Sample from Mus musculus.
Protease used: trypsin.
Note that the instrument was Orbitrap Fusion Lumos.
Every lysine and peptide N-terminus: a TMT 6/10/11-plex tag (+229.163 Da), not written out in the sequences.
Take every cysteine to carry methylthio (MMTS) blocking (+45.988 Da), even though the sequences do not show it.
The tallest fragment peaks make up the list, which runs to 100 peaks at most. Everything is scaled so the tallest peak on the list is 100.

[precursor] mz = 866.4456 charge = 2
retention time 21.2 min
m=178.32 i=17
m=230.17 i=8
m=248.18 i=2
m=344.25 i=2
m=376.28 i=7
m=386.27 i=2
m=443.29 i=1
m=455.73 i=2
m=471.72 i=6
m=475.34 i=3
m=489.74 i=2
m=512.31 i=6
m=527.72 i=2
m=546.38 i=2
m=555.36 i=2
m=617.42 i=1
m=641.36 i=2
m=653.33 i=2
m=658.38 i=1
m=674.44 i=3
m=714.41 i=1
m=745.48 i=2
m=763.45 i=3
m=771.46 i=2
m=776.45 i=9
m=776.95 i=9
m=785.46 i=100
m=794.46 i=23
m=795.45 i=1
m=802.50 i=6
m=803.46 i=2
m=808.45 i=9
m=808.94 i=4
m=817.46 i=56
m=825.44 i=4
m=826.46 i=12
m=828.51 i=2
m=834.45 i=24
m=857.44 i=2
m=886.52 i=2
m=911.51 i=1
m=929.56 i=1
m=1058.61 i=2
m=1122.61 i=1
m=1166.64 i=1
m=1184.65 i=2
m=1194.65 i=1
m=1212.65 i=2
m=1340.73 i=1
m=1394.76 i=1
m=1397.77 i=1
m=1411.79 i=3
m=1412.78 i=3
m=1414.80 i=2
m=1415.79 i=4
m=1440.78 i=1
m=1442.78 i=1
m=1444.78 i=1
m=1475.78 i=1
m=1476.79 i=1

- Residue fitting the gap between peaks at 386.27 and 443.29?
  The residue matching the gap of 57.02 is glycine (G), residue mass 57.02.

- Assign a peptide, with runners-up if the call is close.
  #1 RGS[Phospho]ETM[Oxidation]AGAAVK - 0.98

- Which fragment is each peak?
  230.17 intact tag, 376.28 y(1), 386.27 b(1), 443.29 b(2), 475.34 y(2), 512.31 b(3)-H3PO4, 546.38 y(3), 617.42 y(4), 641.36 b(4)-H3PO4, 674.44 y(5), 745.48 y(6), 817.46 p-H3PO4++, 828.51 y(7)-CH4SO, 834.45 p-CH4SO++, 857.44 p-H2O++, 929.56 y(8)-CH4SO, 1058.61 y(9)-CH4SO, 1122.61 y(9)